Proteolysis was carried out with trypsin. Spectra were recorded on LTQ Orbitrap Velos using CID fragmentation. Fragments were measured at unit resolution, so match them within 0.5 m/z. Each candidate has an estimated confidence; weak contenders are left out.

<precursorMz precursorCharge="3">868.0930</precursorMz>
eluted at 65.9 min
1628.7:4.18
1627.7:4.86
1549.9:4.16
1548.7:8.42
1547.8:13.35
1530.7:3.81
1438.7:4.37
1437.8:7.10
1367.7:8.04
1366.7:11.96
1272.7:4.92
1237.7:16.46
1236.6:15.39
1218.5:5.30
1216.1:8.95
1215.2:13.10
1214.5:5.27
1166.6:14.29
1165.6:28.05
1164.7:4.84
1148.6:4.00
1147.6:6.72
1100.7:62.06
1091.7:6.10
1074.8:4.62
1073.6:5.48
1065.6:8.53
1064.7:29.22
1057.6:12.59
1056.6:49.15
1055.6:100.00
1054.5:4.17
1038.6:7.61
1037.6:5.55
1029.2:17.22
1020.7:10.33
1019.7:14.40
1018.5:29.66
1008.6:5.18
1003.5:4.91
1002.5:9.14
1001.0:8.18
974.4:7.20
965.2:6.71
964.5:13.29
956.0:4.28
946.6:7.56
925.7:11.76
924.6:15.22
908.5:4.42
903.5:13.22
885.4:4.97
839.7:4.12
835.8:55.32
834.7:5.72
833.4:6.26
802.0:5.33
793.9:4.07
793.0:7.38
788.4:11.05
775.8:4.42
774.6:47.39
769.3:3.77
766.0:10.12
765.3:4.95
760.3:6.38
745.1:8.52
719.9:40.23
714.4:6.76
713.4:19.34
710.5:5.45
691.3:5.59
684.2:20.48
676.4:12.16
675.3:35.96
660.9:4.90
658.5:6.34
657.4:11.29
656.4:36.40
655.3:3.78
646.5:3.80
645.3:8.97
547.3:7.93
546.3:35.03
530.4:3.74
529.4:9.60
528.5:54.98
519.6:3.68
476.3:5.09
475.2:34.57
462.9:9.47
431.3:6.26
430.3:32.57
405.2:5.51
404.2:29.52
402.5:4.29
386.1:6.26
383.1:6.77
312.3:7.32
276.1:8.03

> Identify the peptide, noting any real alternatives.
[TMT6plex]-SLPEGPNMPDVAFDDLEAAQTR
Match confidence: 99%

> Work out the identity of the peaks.
- 276.1: y2
- 404.2: y3
- 405.2: y3 M+1
- 430.3: b2
- 431.3: b2 M+1
- 462.9: b7(2+)
- 475.2: y4
- 476.3: y4 M+1
- 528.5: b8(2+)
- 546.3: y5
- 547.3: y5 M+1
- 656.4: b4
- 657.4: b4 M+1
- 675.3: y6
- 676.4: y6 M+1
- 684.2: b11(2+)
- 713.4: b5
- 714.4: b5 M+1
- 774.6: y14(2+)
- 788.4: y7
- 793.0: b13(2+)
- 885.4: y8-18
- 903.5: y8
- 924.6: b7
- 964.5: b16(2+)
- 1018.5: y9
- 1019.7: y9 M+1
- 1029.2: b17(2+)
- 1037.6: b8-18
- 1055.6: b8
- 1056.6: b8 M+1
- 1064.7: b18(2+)
- 1147.6: y10-18
- 1165.6: y10
- 1166.6: y10 M+1
- 1236.6: y11
- 1366.7: b11
- 1367.7: b11 M+1
- 1437.8: b12
- 1438.7: b12 M+1
- 1530.7: y14-17
- 1547.8: y14
- 1548.7: y14 M+1

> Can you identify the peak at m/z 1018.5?
That peak, m/z 1018.5, is y9: the last 9 residues (DDLEAAQTR), charge 1+.

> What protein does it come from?
CUE domain-containing protein (PECAL_4P05910, A0A8J2SV59), residues 190 to 211.

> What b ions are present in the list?
b2, b4, b5, b7, b8, b11, b12, b13, b16, b17 and b18.

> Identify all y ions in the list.
y2, y3, y4, y5, y6, y7, y8, y9, y10, y11 and y14.